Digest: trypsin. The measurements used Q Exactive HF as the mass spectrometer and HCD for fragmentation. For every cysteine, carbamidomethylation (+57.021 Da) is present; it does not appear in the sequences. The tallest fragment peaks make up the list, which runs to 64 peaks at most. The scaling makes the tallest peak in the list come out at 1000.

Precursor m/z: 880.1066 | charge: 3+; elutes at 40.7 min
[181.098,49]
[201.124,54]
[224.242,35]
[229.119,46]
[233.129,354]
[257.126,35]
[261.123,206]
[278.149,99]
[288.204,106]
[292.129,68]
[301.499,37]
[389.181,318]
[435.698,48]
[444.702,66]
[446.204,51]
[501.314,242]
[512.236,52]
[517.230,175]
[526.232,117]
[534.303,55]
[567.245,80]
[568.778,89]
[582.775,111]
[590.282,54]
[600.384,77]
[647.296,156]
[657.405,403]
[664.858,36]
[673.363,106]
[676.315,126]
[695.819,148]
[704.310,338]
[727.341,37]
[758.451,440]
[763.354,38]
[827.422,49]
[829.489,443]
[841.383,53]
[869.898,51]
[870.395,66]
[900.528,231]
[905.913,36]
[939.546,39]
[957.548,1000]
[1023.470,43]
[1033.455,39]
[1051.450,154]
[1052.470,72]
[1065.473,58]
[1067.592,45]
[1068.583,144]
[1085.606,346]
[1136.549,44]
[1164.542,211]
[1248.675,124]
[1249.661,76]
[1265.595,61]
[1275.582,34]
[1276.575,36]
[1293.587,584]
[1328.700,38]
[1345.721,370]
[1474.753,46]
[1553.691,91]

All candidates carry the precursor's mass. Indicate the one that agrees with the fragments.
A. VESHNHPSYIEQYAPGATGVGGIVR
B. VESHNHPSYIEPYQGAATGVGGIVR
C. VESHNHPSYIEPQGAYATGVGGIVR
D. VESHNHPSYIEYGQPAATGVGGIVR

Answer: B, VESHNHPSYIEPYQGAATGVGGIVR. In terms of matched b and y ions, the counts are 18 for A, 26 for B, 20 for C and 20 for D.

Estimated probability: 99%
Ions assigned: 501.314 is y5 | 600.384 is y6 | 657.405 is y7 | 758.451 is y8 | 829.489 is y9 | 900.528 is y10 | 957.548 is y11 | 1085.606 is y12 | 1248.675 is y13 | 1345.721 is y14 | 673.363 is y14++ | 1474.753 is y15 | 229.119 is b2 | 567.245 is b5 | 704.310 is b6 | 444.702 is b8++ | 1051.450 is b9 | 526.232 is b9++ | 1164.542 is b10 | 582.775 is b10++ | 1293.587 is b11 | 647.296 is b11++ | 695.819 is b12++ | 1553.691 is b13 | 841.383 is b14++ | 869.898 is b15++ | 939.546 is y11-H2O | 1067.592 is y12-H2O | 1068.583 is y12-NH3 | 534.303 is y12-H2O++ | 1328.700 is y14-NH3 | 664.858 is y14-NH3++ | 435.698 is b8-H2O++ | 1033.455 is b9-H2O | 517.230 is b9-H2O++ | 1275.582 is b11-H2O | 201.124 is a2 | 676.315 is a6 | 1023.470 is a9 | 1136.549 is a10 | 1265.595 is a11 | 233.129 is int PY-CO | 257.126 is int QGA | 261.123 is int PY | 292.129 is int YQ | 389.181 is int PYQ | 446.204 is int PYQG | 590.282 is int PSYIE | 870.395 is b15++ isotope | 1276.575 is b11-H2O isotope